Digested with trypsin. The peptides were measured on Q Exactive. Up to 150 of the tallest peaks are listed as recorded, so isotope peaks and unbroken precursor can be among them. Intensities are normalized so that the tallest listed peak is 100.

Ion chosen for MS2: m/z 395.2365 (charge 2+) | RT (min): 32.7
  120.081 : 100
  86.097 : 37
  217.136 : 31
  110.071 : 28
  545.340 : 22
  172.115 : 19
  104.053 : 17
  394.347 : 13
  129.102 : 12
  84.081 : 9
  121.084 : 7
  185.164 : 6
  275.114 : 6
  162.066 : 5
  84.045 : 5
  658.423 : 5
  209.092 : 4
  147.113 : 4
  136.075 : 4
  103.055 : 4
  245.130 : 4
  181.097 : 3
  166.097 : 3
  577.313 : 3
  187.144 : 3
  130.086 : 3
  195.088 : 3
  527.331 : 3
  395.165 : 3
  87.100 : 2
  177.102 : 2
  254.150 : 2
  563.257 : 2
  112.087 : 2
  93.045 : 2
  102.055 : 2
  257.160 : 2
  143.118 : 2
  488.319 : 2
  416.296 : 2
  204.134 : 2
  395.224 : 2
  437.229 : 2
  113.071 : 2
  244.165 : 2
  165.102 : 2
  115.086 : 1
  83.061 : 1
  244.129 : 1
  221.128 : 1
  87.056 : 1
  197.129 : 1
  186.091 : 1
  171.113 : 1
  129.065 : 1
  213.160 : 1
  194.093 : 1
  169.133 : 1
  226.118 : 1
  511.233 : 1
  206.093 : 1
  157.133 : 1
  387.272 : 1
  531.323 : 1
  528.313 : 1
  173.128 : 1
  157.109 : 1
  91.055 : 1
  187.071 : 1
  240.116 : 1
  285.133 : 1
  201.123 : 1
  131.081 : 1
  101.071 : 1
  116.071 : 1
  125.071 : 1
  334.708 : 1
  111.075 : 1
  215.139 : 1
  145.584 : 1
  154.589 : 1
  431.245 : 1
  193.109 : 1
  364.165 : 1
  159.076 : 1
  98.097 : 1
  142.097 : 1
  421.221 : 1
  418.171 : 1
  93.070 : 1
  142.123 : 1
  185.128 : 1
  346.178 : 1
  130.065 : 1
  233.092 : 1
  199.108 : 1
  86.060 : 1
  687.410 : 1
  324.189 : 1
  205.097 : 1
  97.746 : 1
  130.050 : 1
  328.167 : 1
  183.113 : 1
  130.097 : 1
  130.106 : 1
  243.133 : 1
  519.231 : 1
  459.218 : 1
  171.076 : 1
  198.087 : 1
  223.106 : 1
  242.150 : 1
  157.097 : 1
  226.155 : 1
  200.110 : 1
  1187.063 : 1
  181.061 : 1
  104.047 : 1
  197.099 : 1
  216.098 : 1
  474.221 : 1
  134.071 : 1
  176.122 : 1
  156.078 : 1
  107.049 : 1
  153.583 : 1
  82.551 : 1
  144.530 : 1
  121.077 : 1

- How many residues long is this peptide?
  Number of residues: 7.

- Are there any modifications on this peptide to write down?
  None.

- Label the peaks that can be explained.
    387.272 y3 +IVR
  488.319 y4 +T
  545.340 y5 +G
  658.423 y6 +L
  245.130 b2 +ML
  157.109 y1-H2O
  257.160 y2-NH3
  527.331 y5-H2O
  528.313 y5-NH3
  217.136 a2
  86.097 imm. L/I
  104.053 imm. M
  112.087 imm. R-NH3
  87.100 imm. L/I isotope

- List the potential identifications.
  1. MLGTIVR, probable